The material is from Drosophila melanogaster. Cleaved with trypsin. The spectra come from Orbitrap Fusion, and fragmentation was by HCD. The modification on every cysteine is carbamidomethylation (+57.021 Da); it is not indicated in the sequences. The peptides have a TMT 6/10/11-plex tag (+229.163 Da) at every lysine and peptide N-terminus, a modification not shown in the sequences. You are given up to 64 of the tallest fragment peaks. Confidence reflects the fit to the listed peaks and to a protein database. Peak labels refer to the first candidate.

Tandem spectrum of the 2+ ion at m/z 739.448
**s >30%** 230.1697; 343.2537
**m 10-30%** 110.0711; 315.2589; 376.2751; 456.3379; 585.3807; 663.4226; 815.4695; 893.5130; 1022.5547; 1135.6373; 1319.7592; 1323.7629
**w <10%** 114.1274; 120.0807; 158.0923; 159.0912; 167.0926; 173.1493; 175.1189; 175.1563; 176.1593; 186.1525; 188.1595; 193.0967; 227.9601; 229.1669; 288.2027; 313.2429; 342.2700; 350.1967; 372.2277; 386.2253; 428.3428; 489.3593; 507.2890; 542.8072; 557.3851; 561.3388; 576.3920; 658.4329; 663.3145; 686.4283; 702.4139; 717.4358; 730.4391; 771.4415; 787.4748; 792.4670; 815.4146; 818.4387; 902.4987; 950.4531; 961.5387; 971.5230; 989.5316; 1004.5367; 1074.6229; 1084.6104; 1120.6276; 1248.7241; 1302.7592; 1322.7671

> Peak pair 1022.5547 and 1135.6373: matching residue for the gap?
The residue mass of leucine or isoleucine (L/I) is 113.0841, which matches the gap of 113.0826.

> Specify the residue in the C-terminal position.
Lysine, i.e. K.

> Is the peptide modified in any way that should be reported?
Nope.

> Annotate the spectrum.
{"y1+": 376.2751, "y2+": 489.3593, "y3+": 576.3920, "y4+": 663.4226, "y5+": 792.4670, "y6+": 893.5130, "y7+": 1022.5547, "y8+": 1135.6373, "b1+": 343.2537, "b2+": 456.3379, "b3+": 585.3807, "b4+": 686.4283, "b5+": 815.4695, "b6+": 902.4987, "b7+": 989.5316, "y7-H2O+": 1004.5367, "b7-H2O+": 971.5230, "b8-H2O+": 1084.6104, "a1+": 315.2589, "a2+": 428.3428, "a3+": 557.3851, "a4+": 658.4329, "a5+": 787.4748, "a7+": 961.5387, "p-H2O++": 730.4391, "tag ion": 230.1697}

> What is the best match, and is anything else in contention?
LIETESSLK
Probability: 99%

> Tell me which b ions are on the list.
b1, b2, b3, b4, b5, b6 and b7.